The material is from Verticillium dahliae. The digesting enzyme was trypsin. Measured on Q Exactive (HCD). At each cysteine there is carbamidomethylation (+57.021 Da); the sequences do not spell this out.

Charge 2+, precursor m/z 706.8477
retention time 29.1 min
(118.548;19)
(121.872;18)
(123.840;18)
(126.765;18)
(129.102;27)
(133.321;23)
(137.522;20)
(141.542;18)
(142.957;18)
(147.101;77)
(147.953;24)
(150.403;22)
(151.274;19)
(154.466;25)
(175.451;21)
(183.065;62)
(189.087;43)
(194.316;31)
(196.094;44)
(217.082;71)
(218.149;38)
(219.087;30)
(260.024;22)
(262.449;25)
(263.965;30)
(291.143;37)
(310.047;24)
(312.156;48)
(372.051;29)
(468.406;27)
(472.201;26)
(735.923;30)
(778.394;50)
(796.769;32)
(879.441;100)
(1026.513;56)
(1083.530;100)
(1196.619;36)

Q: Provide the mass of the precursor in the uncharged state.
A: From (m/z − 1.00728) × 2 we get 1411.681 Da.

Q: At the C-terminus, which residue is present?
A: K (lysine).

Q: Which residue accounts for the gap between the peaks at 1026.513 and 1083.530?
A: Difference 57.017, in line with glycine (G) (residue mass 57.021).

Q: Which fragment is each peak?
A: y2 (218.149), y7 (778.394), y8 (879.441), y9 (1026.513), y10 (1083.530), y11 (1196.619), b2 (217.082), y1-H2O (129.102), b3-H2O (312.156), a2 (189.087)

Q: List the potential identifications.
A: DTLGFTSDKTEAK
Probability correct: 99%

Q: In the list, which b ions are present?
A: b2.